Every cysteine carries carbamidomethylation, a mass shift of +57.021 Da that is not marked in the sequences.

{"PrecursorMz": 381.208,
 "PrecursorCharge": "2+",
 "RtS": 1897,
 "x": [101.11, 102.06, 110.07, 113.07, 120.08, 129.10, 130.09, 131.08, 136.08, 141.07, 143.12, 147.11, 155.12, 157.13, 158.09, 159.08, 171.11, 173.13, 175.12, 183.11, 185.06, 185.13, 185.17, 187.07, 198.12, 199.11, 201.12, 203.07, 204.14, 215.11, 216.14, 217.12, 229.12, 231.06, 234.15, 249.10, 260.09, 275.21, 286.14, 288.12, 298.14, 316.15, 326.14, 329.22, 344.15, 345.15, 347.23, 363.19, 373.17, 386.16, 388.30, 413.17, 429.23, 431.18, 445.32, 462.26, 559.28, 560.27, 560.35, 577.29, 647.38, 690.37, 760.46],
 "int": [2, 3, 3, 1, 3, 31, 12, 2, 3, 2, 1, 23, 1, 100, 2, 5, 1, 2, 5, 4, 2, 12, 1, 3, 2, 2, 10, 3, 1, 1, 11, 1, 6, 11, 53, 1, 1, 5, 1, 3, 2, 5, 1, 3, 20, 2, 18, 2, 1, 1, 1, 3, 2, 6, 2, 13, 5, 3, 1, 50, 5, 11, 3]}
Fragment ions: 101.11 is imm K | 129.10 is y_1-H2O | 130.09 is y_1-NH3 | 147.11 is y_1 | 157.13 is a_2 | 173.13 is int. LS-CO | 183.11 is int. LS-H2O | 185.13 is b_2 | 201.12 is int. LS | 203.07 is int. DD-CO | 216.14 is y_2-H2O | 217.12 is y_2-NH3 | 229.12 is int. LD | 231.06 is int. DD | 234.15 is y_2 | 298.14 is int. DLS-H2O | 316.15 is int. DLS | 329.22 is y_3-H2O | 344.15 is int. LDD | 347.23 is y_3 | 431.18 is int. DDLS | 462.26 is y_4 | 559.28 is y_5-H2O | 560.27 is y_5-NH3 | 577.29 is y_5 | 690.37 is y_6
Proposed sequence: ALDDLSK (confidence 99%)
Modified residues: none | Formula: C32H56N8O13 | Theoretical neutral mass: 760.3967 Da | Cleavages seen: 6 of 6 | Protein match: 37 kDa cell surface protein (CSP37, P53707) | Location: 231-237 | Precursor neutral mass: 760.401 Da | Stretches of unproven order: none

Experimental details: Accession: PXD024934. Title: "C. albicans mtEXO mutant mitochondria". Material from Candida albicans was analysed. Isolated mitochondria; filter-aided sample preparation with trypsin digestion on 30 kDa spin filters; LC-MS/MS on an LTQ Orbitrap Elite. Sample details: material: isolated mitochondria; extract: FASP trypsin digest. Proteins were proteolysed with trypsin. Fragmentation was carried out by HCD, with LTQ Orbitrap Elite as the instrument.